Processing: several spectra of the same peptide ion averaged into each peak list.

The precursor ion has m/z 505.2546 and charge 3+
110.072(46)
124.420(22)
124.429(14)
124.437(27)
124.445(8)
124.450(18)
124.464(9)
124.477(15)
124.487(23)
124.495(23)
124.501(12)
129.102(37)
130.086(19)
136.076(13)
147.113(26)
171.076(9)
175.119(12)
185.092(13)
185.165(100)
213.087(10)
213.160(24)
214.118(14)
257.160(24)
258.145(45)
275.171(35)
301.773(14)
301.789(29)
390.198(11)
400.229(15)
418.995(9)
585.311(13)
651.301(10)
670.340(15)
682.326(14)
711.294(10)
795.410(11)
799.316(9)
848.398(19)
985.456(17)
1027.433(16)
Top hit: VLSTQHSEEIDQK (confident, 99%)
Elemental formula: C63H104N18O25
Calculated mass: 1512.7420 Da
Protein match: S-adenosylmethionine synthase (metK, P0A817)
Residues the ladder does not order: V1-L2, S3-Q5, S7-I10
Interpreted peaks: 110.072 (Imm-H), 129.102 (y1-H2O), 130.086 (y1-NH3), 147.113 (y1), 185.165 (a2), 213.160 (b2), 257.160 (y2-H2O), 258.145 (y2-NH3), 275.171 (y2), 390.198 (y3), 651.301 (y11++), 848.398 (y7), 985.456 (y8)

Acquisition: This one is from Escherichia coli. The fragments were produced by HCD.